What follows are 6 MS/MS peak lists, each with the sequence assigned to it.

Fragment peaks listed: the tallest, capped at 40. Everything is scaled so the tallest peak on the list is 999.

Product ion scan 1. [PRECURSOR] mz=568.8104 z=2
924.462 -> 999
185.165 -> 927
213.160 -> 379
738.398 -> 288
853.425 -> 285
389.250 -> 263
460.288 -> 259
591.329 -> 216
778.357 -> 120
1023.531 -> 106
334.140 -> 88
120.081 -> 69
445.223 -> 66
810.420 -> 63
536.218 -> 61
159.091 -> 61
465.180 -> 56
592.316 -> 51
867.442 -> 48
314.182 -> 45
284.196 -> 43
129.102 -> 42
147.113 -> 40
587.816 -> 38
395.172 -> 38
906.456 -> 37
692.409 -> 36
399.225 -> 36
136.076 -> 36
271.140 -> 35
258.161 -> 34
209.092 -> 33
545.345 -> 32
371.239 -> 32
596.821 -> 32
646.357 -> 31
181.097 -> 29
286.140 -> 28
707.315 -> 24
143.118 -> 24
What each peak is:
147.11: y1 +K
389.25: y2 +K[GG]
460.29: y3 +A
591.33: y4 +M
738.40: y5 +F
853.43: y6 +D
924.46: y7 +A
1023.53: y8 +V
213.16: b2 +LV
284.20: b3 +A
399.23: b4 +D
129.10: y1-H2O
371.24: y2-H2O
906.46: y7-H2O
185.17: a2
286.14: int. VAD
314.18: int. AK[GG]
334.14: int. ADF
445.22: int. MAK[GG]
465.18: int. ADFM
120.08: imm. F
Candidates:
1) LVADFMAK[GG]K (prob. 0.99)
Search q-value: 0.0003; From protein: Alcohol dehydrogenase 1 (Adh1, P00329); Order not shown by the fragments: none

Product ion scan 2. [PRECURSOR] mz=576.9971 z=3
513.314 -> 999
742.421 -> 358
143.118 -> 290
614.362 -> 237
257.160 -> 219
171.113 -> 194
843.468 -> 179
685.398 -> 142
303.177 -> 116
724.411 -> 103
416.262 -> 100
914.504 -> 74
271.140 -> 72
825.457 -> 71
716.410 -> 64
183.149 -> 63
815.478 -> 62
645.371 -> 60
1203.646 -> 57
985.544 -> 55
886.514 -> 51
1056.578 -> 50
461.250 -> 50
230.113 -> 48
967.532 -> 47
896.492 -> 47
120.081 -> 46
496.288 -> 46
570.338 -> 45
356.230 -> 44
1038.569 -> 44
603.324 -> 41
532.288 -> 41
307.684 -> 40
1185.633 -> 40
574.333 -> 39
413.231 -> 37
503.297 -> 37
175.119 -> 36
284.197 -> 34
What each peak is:
175.12: y1 +R
303.18: y3 +AG
416.26: y4 +I
513.31: y5 +P
257.16: y5 2+
614.36: y6 +T
307.68: y6 2+
685.40: y7 +A
742.42: y8 +G
843.47: y9 +T
914.50: y10 +A
985.54: y11 +A
1056.58: y12 +A
1203.65: y13 +F
171.11: b2 +AV
284.20: b3 +L
815.48: b7
886.51: b8 +A
496.29: y5-NH3
724.41: y8-H2O
825.46: y9-H2O
413.23: y9-H2O 2+
896.49: y10-H2O
967.53: y11-H2O
1038.57: y12-H2O
1185.63: y13-H2O
143.12: a2
230.11: int. ATG
356.23: int. LK[GG]
461.25: int. K[GG]FA
503.30: int. LK[GG]F
532.29: int. K[GG]FAA
574.33: int. LK[GG]FA
120.08: imm. F
Candidates:
1) AVLK[GG]FAAATGATPIAGR (prob. 0.99)
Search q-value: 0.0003; From protein: Small ribosomal subunit protein uS2 (Rpsa, P14206); Order not shown by the fragments: A1-V2, A15-G16

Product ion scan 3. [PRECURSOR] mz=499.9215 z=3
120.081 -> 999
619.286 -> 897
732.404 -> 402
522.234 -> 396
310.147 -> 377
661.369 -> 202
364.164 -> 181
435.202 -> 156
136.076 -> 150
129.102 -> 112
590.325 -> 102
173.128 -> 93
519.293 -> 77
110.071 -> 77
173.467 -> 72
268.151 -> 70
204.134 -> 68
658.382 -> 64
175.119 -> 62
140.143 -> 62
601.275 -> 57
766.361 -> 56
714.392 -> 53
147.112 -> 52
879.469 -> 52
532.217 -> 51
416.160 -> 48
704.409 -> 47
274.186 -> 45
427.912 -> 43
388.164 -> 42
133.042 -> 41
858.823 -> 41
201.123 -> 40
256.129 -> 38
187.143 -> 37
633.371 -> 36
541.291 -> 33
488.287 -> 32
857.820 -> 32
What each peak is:
147.11: y1 +K
204.13: y2 +G
364.16: y3 +C[Carbamidomethyl]
435.20: y4 +A
522.23: y5 +S
619.29: y6 +P
310.15: y6 2+
766.36: y7 +F
519.29: b3 +K[GG]YL
590.33: b4 +A
661.37: b5 +A
732.40: b6 +A
879.47: b7 +F
129.10: y1-H2O
601.28: y6-H2O
714.39: b6-H2O
633.37: a5
704.41: a6
256.13: int. PSA
416.16: int. PSAC[Carbamidomethyl]
120.08: imm. F
133.04: imm. C(cam)
136.08: imm. Y
Candidates:
1) K[GG]YLAAAFPSAC[Carbamidomethyl]GK (prob. 0.99)
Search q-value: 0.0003; From protein: Phosphoenolpyruvate carboxykinase, cytosolic [GTP] (Pck1, Q9Z2V4); Order not shown by the fragments: K1-L3

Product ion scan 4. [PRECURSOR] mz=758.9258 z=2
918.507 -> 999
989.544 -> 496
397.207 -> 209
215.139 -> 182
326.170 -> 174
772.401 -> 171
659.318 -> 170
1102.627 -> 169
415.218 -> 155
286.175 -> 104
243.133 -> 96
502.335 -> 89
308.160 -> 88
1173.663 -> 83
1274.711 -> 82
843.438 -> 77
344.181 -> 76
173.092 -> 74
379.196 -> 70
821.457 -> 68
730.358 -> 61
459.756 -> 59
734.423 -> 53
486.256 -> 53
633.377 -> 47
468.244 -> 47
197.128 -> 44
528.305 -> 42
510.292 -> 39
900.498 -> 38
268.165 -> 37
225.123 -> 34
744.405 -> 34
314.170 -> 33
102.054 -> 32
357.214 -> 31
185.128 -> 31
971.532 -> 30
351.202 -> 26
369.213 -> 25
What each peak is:
502.34: y3 +K[GG]IK
633.38: y4 +M
734.42: y5 +T
821.46: y6 +S
918.51: y7 +P
459.76: y7 2+
989.54: y8 +A
1102.63: y9 +L
1173.66: y10 +A
1274.71: y11 +T
243.13: b2 +EI
344.18: b3 +T
415.22: b4 +A
528.31: b5 +L
900.50: y7-H2O
971.53: y8-H2O
225.12: b2-H2O
326.17: b3-H2O
397.21: b4-H2O
510.29: b5-H2O
102.05: a1
215.14: a2
173.09: int. TA
185.13: int. AL
268.17: int. ITA-H2O
286.18: int. ITA
357.21: int. TALA
369.21: int. LAPS
659.32: int. PSTMK[GG]
772.40: int. PSTMK[GG]I
Candidates:
1) EITALAPSTMK[GG]IK (prob. 0.90)
2) EITALAPSTMKIK[GG] (prob. 0.10)
Positional isomers that this scan does not fully resolve.
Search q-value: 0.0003; Order not shown by the fragments: E1-I2, K11-K13

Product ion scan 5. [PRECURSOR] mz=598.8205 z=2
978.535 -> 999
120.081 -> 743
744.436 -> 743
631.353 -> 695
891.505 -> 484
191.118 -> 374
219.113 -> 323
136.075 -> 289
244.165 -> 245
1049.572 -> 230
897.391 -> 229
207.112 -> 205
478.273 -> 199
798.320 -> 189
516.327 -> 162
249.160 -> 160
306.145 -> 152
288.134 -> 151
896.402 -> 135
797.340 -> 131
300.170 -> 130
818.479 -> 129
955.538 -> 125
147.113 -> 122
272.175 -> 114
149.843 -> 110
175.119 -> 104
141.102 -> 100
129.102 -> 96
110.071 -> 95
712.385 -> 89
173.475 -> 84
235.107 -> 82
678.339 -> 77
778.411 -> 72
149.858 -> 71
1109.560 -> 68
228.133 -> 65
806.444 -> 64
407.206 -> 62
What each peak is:
175.12: y1 +R
516.33: y3 +K[GG]V
631.35: y4 +D
744.44: y5 +I
891.51: y6 +F
978.54: y7 +S
1049.57: y8 +A
219.11: b2 +FA
306.15: b3 +S
288.13: b3-H2O
191.12: a2
207.11: int. SF-CO
235.11: int. SF
120.08: imm. F
Candidates:
1) FASFIDK[GG]VR (prob. 0.90)
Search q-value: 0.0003; Order not shown by the fragments: K7-V8

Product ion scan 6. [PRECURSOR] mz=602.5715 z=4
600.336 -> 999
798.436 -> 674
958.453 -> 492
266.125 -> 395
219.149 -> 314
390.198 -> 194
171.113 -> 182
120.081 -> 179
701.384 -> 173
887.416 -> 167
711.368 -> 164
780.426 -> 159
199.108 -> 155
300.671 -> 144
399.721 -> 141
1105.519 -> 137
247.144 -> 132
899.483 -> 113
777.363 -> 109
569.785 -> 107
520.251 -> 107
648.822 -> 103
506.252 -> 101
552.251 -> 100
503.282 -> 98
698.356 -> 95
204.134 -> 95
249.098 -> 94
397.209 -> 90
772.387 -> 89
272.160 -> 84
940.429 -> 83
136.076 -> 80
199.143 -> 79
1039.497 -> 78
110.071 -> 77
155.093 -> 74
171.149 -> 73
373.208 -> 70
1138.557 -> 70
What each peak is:
204.13: y2 +GK
390.20: y4 +GE
503.28: y5 +L
600.34: y6 +P
300.67: y6 2+
701.38: y7 +T
798.44: y8 +P
399.72: y8 2+
899.48: y9 +T
266.13: b2 +HQ
777.36: b6
940.43: b7 +Y
1039.50: b8 +V
520.25: b8 2+
1138.56: b9 +V
569.79: b9 2+
698.36: b12 2+ +VTG
780.43: y8-H2O
249.10: b2-NH3
171.11: int. GI
171.15: int. VV-CO
199.11: int. TP
199.14: int. VV
272.16: int. TGI
373.21: int. TGIT
397.21: int. TPTP
110.07: imm. H
136.08: imm. Y
Candidates:
1) HQPDGK[GG]YVVVTGITPTPLGEGK (prob. 0.99)
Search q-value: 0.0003; From protein: C-1-tetrahydrofolate synthase, cytoplasmic (Mthfd1, Q922D8); Order not shown by the fragments: H1-Q2, P3-K6, V10-G12, G19-E20, G21-K22

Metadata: The analysed material came from Mus musculus. Protease: trypsin. Spectra were recorded on Orbitrap Fusion using HCD fragmentation.